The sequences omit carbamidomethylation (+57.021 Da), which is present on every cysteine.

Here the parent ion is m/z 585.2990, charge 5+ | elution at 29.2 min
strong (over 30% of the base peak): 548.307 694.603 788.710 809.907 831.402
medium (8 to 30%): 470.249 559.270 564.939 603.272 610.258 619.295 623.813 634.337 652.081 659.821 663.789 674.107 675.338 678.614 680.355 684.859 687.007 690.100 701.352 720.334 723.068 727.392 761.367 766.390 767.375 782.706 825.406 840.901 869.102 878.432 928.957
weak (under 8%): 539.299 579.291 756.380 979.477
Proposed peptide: FGIIKGTM(+15.99)TTTHSYTGDQRLLDASHR 99%
Error: +4.5 ppm
Explained intensity: 47%
Bonds covered: 13 of 25
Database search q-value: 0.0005
Observed mass: 2921.459 Da
Order not fixed by the main ion series: F1-I3, G6-M8, G16-D17, Q18-D22, A23-R26
Marked peaks: {"y4": 470.249, "y9^2+": 548.307, "y11^2+": 634.337, "y12^2+": 684.859, "y13^2+": 766.390, "y14^2+": 809.907, "y15^2+": 878.432, "y16^2+": 928.957, "y17^2+": 979.477, "y18^3+": 687.007, "y21^3+": 788.710, "y22^3+": 831.402, "y23^3+": 869.102, "y6-H2O": 680.355, "y9-H2O^2+": 539.299}

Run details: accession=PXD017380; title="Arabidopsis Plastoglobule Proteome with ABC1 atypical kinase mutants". Organism of origin: Arabidopsis thaliana. The sample: strain: Col-0; time: 2.5 weeks growth; medium: soil, 16 hour photoperiod. The proteins underwent trypsin digestion. Instrument for these spectra: Q Exactive.